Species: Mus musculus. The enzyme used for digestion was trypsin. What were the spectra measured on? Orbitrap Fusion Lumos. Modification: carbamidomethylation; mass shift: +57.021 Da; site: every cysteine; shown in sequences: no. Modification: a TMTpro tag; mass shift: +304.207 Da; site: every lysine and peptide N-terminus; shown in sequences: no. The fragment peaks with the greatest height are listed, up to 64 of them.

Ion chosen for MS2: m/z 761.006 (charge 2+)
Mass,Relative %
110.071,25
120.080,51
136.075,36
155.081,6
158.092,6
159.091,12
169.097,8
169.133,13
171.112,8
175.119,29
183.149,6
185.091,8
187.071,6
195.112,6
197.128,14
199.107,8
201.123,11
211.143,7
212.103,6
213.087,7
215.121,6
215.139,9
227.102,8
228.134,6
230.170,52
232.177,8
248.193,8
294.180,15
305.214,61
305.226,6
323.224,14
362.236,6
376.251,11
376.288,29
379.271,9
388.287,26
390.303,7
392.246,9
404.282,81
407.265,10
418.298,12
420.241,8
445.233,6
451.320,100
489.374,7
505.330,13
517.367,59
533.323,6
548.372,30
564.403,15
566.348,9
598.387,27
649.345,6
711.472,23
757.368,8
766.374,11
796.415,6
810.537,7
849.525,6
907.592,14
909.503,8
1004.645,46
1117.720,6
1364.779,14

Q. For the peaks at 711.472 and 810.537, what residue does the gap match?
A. A gap of 99.065 fits valine (V), residue mass 99.068.

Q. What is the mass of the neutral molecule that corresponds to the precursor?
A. Neutral mass = 2 × (m/z − 1.00728) = 1519.997 Da.

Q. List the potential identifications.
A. VLPPVIFK
Confidence: confident

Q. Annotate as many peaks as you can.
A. 451.32 [y1], 598.39 [y2], 907.59 [y5], 1004.65 [y6], 1117.72 [y7], 404.28 [b1], 517.37 [b2], 711.47 [b4], 810.54 [b5], 376.29 [a1], 489.37 [a2], 169.13 [internal-PV-CO], 183.15 [internal-LP-CO], 195.11 [internal-PP], 197.13 [internal-PV], 211.14 [internal-LP], 294.18 [internal-PPV], 407.27 [internal-LPPV], 120.08 [immonium F], 305.21 [intact tag]

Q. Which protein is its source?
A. Small ribosomal subunit protein mS22 (Mrps22, Q9CXW2), residues 203 to 210.